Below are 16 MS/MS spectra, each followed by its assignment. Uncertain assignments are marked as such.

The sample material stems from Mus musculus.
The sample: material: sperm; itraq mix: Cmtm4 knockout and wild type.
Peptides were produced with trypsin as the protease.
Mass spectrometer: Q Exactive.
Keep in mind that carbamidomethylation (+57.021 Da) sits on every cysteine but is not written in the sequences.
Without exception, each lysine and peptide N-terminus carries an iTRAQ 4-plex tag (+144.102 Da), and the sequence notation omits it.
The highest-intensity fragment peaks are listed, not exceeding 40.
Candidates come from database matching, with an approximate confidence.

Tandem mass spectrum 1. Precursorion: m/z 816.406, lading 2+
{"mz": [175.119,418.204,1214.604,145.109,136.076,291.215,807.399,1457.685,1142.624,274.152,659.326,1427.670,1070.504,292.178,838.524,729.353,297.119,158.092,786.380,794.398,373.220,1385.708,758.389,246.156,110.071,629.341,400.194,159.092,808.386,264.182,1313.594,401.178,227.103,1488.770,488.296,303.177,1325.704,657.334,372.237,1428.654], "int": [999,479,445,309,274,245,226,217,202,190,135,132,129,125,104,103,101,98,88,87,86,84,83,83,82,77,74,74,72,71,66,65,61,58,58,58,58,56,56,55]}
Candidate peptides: {"FLTEELSLDQDR with a sodium ion in place of a proton (+21.982 Da); the site is not settled": "tentative"}
Peak assignments:
- 175.119: y1
- 418.204: y3
- 1214.604: b9
- 145.109: whole tag
- 807.399: prec-H2O^2+
- 1457.685: b11
- 292.178: b1
- 158.092: y1-NH3
- 786.380: b5
- 629.341: a4
- 400.194: y3-H2O
- 264.182: a1
- 401.178: y3-NH3
- 488.296: b3-H2O
- 657.334: b4

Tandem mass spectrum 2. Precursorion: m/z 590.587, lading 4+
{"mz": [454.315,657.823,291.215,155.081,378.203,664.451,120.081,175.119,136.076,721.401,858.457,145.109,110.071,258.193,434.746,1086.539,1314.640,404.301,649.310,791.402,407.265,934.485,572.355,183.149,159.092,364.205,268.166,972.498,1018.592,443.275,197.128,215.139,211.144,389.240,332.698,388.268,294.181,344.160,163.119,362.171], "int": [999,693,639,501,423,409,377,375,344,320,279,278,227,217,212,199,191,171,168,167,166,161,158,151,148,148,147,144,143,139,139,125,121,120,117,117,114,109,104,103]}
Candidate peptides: {"IPVPILPGLPMNNHGNYIVR selected as M+1": "confident"}
Share of listed intensity explained: 64%
Backbone bonds with an ion: 10 of 19
Taxon: Mus musculus
Order taken from the database: P2-V3, P4-I5, P7-L9, P10-M11, G15-V19
Peak assignments:
- 454.315: b3
- 657.823: y11^2+
- 155.081: int(PG)
- 664.451: b5
- 175.119: y1
- 136.076: Imm-Y
- 721.401: y6
- 858.457: y7
- 145.109: whole tag
- 110.071: Imm-H
- 258.193: b1
- 1086.539: y9
- 1314.640: y11
- 649.310: y11-NH3^2+
- 791.402: y14^2+
- 407.265: int(PVPI)
- 183.149: int(PI-CO)
- 268.166: int(LPG)
- 972.498: y8
- 197.128: int(PV)
- 211.144: int(PI)
- 294.181: int(PVP)

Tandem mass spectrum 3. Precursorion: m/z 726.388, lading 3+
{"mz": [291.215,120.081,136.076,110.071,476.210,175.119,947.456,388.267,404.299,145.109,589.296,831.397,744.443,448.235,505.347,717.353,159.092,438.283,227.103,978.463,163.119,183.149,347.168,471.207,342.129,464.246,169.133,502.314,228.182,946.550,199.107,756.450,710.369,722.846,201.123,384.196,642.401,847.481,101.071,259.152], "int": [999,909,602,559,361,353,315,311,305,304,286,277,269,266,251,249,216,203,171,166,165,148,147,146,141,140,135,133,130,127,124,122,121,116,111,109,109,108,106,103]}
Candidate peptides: {"SDEIQNFIDTLNHTLK selected as M+1": "confident"}
Share of listed intensity explained: 52%
Backbone bonds with an ion: 11 of 15
Taxon: Mus musculus
Order taken from the database: S1-D2, I8-L11
Peak assignments:
- 291.215: y1
- 120.081: Imm-F
- 110.071: Imm-H
- 476.210: b3
- 404.299: y2
- 145.109: whole tag
- 589.296: b4
- 831.397: b6
- 505.347: y3
- 717.353: b5
- 978.463: b7
- 347.168: b2
- 756.450: y5
- 642.401: y4
- 101.071: Imm-Q

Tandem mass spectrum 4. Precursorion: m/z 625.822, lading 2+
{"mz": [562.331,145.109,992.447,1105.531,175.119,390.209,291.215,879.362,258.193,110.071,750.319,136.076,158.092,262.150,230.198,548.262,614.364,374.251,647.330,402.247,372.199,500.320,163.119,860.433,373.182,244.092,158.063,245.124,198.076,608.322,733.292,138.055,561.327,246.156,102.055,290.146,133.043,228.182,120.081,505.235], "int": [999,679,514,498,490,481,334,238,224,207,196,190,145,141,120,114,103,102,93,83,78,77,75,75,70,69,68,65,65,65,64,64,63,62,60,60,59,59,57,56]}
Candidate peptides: {"ILENMDQSR selected as M+1": "confident"}
Share of listed intensity explained: 54%
Backbone bonds with an ion: 8 of 8
Taxon: Mus musculus
Order taken from the database: none
Peak assignments:
- 145.109: whole tag
- 992.447: y8
- 175.119: y1
- 390.209: y3
- 879.362: y7
- 258.193: b1
- 750.319: y6
- 158.092: y1-NH3
- 262.150: y2
- 230.198: a1
- 614.364: b4
- 372.199: y3-H2O
- 500.320: b3
- 860.433: b6
- 373.182: y3-NH3
- 244.092: int(EN)
- 245.124: y2-NH3
- 733.292: y6-NH3
- 102.055: Imm-E
- 505.235: y4

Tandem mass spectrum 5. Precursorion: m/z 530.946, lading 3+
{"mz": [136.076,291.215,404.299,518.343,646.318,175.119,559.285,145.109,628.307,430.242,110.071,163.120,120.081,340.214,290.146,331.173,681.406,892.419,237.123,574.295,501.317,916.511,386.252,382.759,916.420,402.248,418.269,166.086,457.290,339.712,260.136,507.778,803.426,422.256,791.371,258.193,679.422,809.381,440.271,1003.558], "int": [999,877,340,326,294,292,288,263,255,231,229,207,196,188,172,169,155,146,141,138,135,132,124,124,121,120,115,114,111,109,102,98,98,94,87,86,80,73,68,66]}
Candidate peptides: {"N(+0.98)AVESYTYNIK": "confident"}
Share of listed intensity explained: 62%
Backbone bonds with an ion: 10 of 10
Order taken from the database: none
Peak assignments:
- 136.076: Imm-Y
- 291.215: y1
- 404.299: y2
- 518.343: y3
- 646.318: b5
- 559.285: b4
- 145.109: whole tag
- 628.307: b5-H2O
- 430.242: b3
- 331.173: b2
- 681.406: y4
- 892.419: b7-H2O
- 501.317: y3-NH3
- 402.248: a3
- 260.136: b1
- 507.778: y7-H2O^2+
- 791.371: b6-H2O
- 809.381: b6

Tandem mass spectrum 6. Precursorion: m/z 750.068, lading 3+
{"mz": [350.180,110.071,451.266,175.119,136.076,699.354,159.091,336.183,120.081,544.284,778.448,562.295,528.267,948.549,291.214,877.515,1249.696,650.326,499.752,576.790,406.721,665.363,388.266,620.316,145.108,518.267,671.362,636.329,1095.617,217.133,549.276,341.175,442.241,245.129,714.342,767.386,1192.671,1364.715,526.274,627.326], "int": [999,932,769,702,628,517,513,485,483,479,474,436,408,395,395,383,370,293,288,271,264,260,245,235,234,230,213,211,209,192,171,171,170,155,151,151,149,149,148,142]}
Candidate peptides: {"QSTTHLADGPFAVLVDYIR selected as M+1": "confident"}
Share of listed intensity explained: 78%
Backbone bonds with an ion: 13 of 18
Taxon: Mus musculus
Order taken from the database: Q1-T4, V15-D16, Y17-I18
Peak assignments:
- 350.180: b5^2+
- 110.071: Imm-H
- 451.266: y3
- 175.119: y1
- 136.076: Imm-Y
- 699.354: b5
- 120.081: Imm-F
- 544.284: b4-H2O
- 778.448: y6
- 562.295: b4
- 528.267: b9^2+
- 948.549: y8
- 877.515: y7
- 1249.696: y11
- 650.326: b11^2+
- 499.752: b8^2+
- 576.790: b10^2+
- 406.721: b6^2+
- 665.363: y5
- 145.108: whole tag
- 671.362: a5
- 1095.617: y9
- 217.133: int(PF-CO)
- 341.175: b5-H2O^2+
- 442.241: b7^2+
- 245.129: int(PF)
- 1192.671: y10
- 1364.715: y12

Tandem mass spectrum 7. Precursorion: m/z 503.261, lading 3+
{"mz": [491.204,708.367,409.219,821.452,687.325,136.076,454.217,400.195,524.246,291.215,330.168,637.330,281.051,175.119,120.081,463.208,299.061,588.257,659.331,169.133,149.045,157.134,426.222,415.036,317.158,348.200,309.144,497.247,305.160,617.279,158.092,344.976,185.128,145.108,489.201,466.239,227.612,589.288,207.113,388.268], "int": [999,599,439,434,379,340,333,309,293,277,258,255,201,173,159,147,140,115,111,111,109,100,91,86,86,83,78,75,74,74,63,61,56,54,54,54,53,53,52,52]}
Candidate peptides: {"ADCPVIAIDSFR": "confident"}
Share of listed intensity explained: 59%
Backbone bonds with an ion: 8 of 11
Taxon: Mus musculus
Specificity: one end was not made by the enzyme
Order taken from the database: A1-C3, S10-F11
Peak assignments:
- 491.204: b3
- 708.367: y6
- 409.219: y3
- 821.452: y7
- 687.325: b5
- 524.246: y4
- 637.330: y5
- 175.119: y1
- 120.081: Imm-F
- 463.208: a3
- 588.257: b4
- 659.331: a5
- 157.134: int(IA-CO)
- 305.160: y2-NH3
- 158.092: y1-NH3
- 185.128: int(IA)
- 145.108: whole tag

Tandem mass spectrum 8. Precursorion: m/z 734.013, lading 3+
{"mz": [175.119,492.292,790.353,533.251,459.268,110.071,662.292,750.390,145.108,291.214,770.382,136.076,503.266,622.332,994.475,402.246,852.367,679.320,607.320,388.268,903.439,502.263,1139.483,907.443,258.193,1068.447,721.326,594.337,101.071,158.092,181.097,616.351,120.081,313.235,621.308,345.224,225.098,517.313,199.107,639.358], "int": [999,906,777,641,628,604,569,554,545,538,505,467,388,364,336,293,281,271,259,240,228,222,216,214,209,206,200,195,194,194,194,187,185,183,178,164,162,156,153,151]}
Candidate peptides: {"LCDEQLSSQSHYDFGLR selected as M+1": "confident"}
Share of listed intensity explained: 58%
Backbone bonds with an ion: 12 of 16
Taxon: Mus musculus
Order taken from the database: C2-D3, S7-Q9, G15-L16
Peak assignments:
- 175.119: y1
- 492.292: y4
- 790.353: b5
- 533.251: b3
- 110.071: Imm-H
- 662.292: b4
- 145.108: whole tag
- 770.382: y6
- 136.076: Imm-Y
- 994.475: y8
- 607.320: y5
- 903.439: b6
- 907.443: y7
- 258.193: b1
- 101.071: Imm-Q
- 158.092: y1-NH3
- 120.081: Imm-F
- 345.224: y3
- 225.098: int(SH)

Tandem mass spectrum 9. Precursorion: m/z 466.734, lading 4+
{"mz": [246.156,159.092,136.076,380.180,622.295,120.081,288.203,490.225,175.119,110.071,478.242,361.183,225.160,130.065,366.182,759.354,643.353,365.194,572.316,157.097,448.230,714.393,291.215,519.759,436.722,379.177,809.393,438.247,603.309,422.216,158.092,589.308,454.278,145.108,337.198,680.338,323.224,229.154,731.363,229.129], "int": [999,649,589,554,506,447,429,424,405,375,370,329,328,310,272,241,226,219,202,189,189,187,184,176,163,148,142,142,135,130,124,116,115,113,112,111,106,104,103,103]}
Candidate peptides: {"DTFNHLTTWLEDAR selected as M+1": "confident"}
Share of listed intensity explained: 59%
Backbone bonds with an ion: 8 of 13
Taxon: Mus musculus
Order taken from the database: D1-T2, F3-N4, T7-W9, E11-D12
Peak assignments:
- 246.156: y2
- 159.092: Imm-W
- 380.180: b5^2+
- 622.295: b4
- 120.081: Imm-F
- 490.225: y4
- 175.119: y1
- 110.071: Imm-H
- 478.242: b7-H2O^2+
- 361.183: b2
- 759.354: b5
- 365.194: int(NHL)
- 436.722: b6^2+
- 809.393: b12^2+
- 603.309: y5
- 158.092: y1-NH3
- 145.108: whole tag
- 731.363: a5
- 229.129: y2-NH3

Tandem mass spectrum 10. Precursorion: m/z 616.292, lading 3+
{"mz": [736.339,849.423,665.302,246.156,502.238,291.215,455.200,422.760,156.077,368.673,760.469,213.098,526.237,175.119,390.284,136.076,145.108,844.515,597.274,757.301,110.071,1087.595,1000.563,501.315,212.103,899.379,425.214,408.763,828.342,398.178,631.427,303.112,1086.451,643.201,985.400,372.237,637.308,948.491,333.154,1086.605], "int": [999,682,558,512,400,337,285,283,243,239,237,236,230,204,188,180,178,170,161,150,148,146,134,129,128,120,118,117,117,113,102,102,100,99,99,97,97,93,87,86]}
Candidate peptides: {"DGGQYALVAACAAGGQGH": "confident"}
Share of listed intensity explained: 59%
Backbone bonds with an ion: 13 of 17
Taxon: Mus musculus
Specificity: one end was not made by the enzyme
Order taken from the database: D1-Q4, G15-Q16
Peak assignments:
- 736.339: b6
- 849.423: b7
- 665.302: b5
- 502.238: b4
- 455.200: y5
- 156.077: y1
- 213.098: y2
- 526.237: y6
- 136.076: Imm-Y
- 145.108: whole tag
- 597.274: y7
- 757.301: y8
- 110.071: Imm-H
- 899.379: y10
- 828.342: y9
- 398.178: y4
- 303.112: int(AAC)
- 637.308: a5
- 948.491: b8

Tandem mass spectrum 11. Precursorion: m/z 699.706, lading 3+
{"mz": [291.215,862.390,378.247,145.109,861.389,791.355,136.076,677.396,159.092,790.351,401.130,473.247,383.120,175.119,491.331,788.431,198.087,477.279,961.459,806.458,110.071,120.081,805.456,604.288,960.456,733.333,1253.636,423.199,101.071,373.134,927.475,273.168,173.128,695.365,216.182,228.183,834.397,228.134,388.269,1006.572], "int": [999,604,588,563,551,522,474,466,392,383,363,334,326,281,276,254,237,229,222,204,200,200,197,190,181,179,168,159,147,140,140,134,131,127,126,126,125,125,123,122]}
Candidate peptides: {"VSWEEVKNEMVGEK selected as M+1": "tentative"}
Peak assignments:
- 291.215: y1
- 145.109: whole tag
- 159.092: Imm-W
- 477.279: y3
- 695.365: b9^2+
- 216.182: a1

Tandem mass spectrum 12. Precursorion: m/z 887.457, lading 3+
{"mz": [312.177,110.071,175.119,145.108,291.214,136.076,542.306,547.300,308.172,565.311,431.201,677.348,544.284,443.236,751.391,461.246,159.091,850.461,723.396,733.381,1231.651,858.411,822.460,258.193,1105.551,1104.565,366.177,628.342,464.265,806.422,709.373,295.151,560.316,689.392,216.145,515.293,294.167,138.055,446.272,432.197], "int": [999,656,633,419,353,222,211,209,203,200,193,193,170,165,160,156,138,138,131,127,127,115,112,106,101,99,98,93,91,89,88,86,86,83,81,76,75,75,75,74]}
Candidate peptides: {"YVGTWVHGQQEGAAELIHLN(+0.98)HR": "fairly confident"}
Share of listed intensity explained: 67%
Backbone bonds with an ion: 9 of 21
Taxon: Mus musculus
Order taken from the database: V2-G3, H7-E11, G12-I17, H18-N20
Peak assignments:
- 312.177: y2
- 110.071: Imm-H
- 175.119: y1
- 145.108: whole tag
- 136.076: Imm-Y
- 547.300: b4-H2O
- 308.172: b1
- 565.311: b4
- 677.348: y5
- 751.391: b5
- 159.091: Imm-W
- 850.461: b6
- 723.396: a5
- 733.381: b5-H2O
- 1231.651: y11
- 822.460: a6
- 366.177: int(HLN(+0.98))
- 464.265: b3
- 295.151: y2-NH3
- 294.167: y2-H2O

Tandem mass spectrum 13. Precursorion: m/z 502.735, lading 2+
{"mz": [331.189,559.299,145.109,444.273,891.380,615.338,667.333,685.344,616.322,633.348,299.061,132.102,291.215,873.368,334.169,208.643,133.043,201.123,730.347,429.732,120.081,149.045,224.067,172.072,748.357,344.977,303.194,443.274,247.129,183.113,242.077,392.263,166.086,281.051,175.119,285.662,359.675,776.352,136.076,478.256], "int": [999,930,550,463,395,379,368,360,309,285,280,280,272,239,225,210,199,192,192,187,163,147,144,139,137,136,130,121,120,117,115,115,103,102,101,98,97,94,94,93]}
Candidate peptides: {"WLDGCD(-18.01)L": "fairly confident"}
Share of listed intensity explained: 45%
Backbone bonds with an ion: 6 of 6
Taxon: Mus musculus
Order taken from the database: none
Peak assignments:
- 331.189: b1
- 559.299: b3
- 145.109: whole tag
- 444.273: b2
- 616.322: b4
- 132.102: y1
- 873.368: b6
- 133.043: Imm-C(cam)
- 748.357: a5
- 303.194: a1
- 776.352: b5

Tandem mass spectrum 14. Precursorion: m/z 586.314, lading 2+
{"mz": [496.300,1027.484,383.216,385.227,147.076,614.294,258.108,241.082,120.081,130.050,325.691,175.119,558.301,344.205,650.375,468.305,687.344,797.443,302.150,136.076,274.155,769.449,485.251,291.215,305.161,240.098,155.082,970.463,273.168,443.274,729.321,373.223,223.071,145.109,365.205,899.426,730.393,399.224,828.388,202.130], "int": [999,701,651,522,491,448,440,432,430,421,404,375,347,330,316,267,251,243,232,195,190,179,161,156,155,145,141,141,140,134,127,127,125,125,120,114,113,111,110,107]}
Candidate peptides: {"THLPGFVEQ": "confident"}
Share of listed intensity explained: 50%
Backbone bonds with an ion: 5 of 8
Taxon: Mus musculus
Specificity: one end was not made by the enzyme
Order taken from the database: T1-H2, P4-G5, V7-E8
Peak assignments:
- 496.300: b3
- 383.216: b2
- 147.076: y1
- 258.108: y2-H2O
- 120.081: Imm-F
- 130.050: y1-NH3
- 325.691: b5^2+
- 650.375: b5
- 468.305: a3
- 797.443: b6
- 302.150: int(PGF)
- 769.449: a6
- 155.082: int(PG)
- 145.109: whole tag
- 365.205: b2-H2O
- 399.224: b6^2+

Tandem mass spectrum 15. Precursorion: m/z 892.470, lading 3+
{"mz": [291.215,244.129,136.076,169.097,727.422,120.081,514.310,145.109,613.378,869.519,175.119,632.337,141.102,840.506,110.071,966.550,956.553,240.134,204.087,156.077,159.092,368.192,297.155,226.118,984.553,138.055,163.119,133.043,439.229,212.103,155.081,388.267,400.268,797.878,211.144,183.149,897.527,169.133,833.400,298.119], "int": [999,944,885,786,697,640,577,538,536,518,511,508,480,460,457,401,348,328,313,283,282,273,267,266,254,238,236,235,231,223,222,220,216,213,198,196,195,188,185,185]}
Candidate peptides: {"VTASEPLETMGSEGALSPGGVASLLR selected as M+2": "tentative"}
Peak assignments:
- 145.109: whole tag
- 869.519: y9
- 175.119: y1
- 632.337: b5
- 956.553: y10
- 388.267: a3

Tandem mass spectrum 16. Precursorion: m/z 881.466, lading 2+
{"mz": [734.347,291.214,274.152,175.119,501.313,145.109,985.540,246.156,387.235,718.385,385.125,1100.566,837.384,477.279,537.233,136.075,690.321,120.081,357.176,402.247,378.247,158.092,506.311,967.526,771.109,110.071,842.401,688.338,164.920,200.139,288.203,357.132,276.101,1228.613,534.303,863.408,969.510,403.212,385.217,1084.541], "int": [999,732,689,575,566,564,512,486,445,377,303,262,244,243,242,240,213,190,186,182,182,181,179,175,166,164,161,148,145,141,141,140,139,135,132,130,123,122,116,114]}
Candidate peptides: {"ELFQN(+0.98)QLQDVNLR": "confident"}
Share of listed intensity explained: 51%
Backbone bonds with an ion: 9 of 12
Taxon: Mus musculus
Order taken from the database: Q6-D9
Peak assignments:
- 274.152: b1
- 175.119: y1
- 501.313: y4
- 145.109: whole tag
- 985.540: y8
- 246.156: a1
- 387.235: b2
- 1100.566: y9
- 120.081: Imm-F
- 357.176: int(N(+0.98)QL)
- 402.247: y3
- 158.092: y1-NH3
- 506.311: a3
- 967.526: y8-H2O
- 288.203: y2
- 1228.613: y10
- 534.303: b3
- 385.217: y3-NH3